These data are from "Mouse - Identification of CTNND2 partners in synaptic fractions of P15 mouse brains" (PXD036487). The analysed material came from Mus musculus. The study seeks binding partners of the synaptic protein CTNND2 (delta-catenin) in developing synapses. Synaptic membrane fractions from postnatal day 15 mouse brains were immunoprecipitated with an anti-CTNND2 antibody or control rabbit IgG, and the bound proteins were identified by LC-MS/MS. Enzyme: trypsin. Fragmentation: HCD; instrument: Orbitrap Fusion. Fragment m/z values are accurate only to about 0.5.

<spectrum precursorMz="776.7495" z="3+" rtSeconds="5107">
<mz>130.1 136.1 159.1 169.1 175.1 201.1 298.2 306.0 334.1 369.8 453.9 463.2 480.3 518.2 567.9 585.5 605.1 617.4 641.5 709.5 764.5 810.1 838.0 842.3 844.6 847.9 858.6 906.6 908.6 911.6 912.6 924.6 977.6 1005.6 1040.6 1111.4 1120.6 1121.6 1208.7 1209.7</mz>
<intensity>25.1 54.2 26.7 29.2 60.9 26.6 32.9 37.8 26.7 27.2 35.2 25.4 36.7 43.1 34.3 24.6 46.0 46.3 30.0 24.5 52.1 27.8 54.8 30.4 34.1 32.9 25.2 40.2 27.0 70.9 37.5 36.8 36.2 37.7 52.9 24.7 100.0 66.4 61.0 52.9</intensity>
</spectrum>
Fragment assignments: b11 1120.6; y7 911.6; b11 13C 1121.6; y10 1208.7; y1 175.1; y8 1040.6; y10 13C 1209.7; y6 764.5; y5 617.4; y10(2+) 605.1; y4 518.2; b9 906.6; b10 1005.6; y7 13C 912.6; b9(2+) 453.9; y15(2+) 844.6; b6 641.5; b7(2+) 369.8; y9 1111.4; b14(2+) 709.5
Best candidate: VGRVQTPPAVDPAEFFVLTER (confidence 0.99)
PTMs: none
Chemical formula: C106H166N28O31
Monoisotopic mass: 2327.2274 Da
Precursor mass error: -0.3 ppm
Intensity explained: 59%
Source protein: Small ribosomal subunit protein mS26 (Mrps26, Q80ZS3)
Protein positions: 39-59
Precursor neutral mass: 2327.227 Da